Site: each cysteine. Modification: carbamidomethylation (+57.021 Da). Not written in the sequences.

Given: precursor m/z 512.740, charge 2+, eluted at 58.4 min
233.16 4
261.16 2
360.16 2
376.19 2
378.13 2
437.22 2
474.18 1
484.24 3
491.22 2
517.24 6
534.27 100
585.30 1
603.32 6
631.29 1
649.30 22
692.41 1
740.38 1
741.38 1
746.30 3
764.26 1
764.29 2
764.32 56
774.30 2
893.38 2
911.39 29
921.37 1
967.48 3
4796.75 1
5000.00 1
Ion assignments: y3 +FDR at 437.22, y4 +P at 534.27, y5 +D at 649.30, y6 +D at 764.32, y7 +F at 911.39, b2 +LF at 261.16, b3 +D at 376.19, b4 +D at 491.22, y4-NH3 at 517.24, y5-H2O at 631.29, y7-H2O at 893.38, a2 at 233.16, int(DPF) at 360.16, int(FDD) at 378.13
Proposed sequence: LFDDPFDR [very high]
Modified residues: none
Formula: C47H65N11O15
Calculated monoisotopic mass: 1023.4662 Da
Cleavages seen: 5 of 7
Precursor neutral mass: 1023.465 Da
Order taken from the database: F6-R8

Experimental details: The sample was obtained from Adineta vaga. The sample: material: whole animal soluble protein extract. Digestion: trypsin. Data acquired on timsTOF Pro.